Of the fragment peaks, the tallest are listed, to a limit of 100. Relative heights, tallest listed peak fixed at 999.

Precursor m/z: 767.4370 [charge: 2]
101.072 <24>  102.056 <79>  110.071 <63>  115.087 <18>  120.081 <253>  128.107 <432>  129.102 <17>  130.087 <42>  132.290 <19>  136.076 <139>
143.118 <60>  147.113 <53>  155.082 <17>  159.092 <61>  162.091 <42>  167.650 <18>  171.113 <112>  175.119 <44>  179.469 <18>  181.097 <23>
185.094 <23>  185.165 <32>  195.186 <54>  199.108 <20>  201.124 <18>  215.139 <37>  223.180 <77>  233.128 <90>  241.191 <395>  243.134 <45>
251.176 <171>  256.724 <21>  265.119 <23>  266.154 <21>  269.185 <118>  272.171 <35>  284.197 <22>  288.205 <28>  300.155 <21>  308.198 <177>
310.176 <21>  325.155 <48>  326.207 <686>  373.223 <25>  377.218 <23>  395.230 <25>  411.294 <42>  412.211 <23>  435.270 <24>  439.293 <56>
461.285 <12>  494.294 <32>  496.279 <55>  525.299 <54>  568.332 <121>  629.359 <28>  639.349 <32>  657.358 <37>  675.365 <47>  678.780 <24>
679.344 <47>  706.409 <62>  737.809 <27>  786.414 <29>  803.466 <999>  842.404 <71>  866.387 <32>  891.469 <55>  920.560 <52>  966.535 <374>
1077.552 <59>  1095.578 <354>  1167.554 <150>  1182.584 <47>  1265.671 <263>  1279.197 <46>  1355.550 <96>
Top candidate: (ac)-LLGLEYPPLSVYK
Est. probability: 85%
Elemental formula: C75H116N14O20
Share of listed intensity explained: 72%
From protein: Male fertility factor kl5 (kl-5, Q5LJN5)
Residues: 1120-1132
Species: Drosophila melanogaster
Precursor neutral mass: 1532.859 Da
Interpreted peaks:
803.466	y7
326.207	b3
128.107	a1
241.191	a2
966.535	y8
1095.578	y9
1265.671	y11
308.198	b3-18
251.176	b2-18
136.076	immonium Y
568.332	b5
269.185	b2
171.113	internal LG
102.056	immonium E
706.409	y6
143.118	internal LG-28
1077.552	y9-18
439.293	b4
496.279	y4
147.113	y1
243.134	internal LE
130.087	y1-17
411.294	a4
215.139	internal LE-28
657.358	internal PPLSVY
494.294	internal PPLSV
395.230	internal PPLS
284.197	internal LGL
300.155	internal GLE
310.176	y2
201.124	internal LS
129.102	y1-18

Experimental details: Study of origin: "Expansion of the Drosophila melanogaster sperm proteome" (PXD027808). Source organism: Drosophila melanogaster. Sample details: strain: w1118; material: sperm from seminal vesicles; time: 7 days old; medium: cornmeal medium. Digestion protease: trypsin. Source instrument: Q Exactive.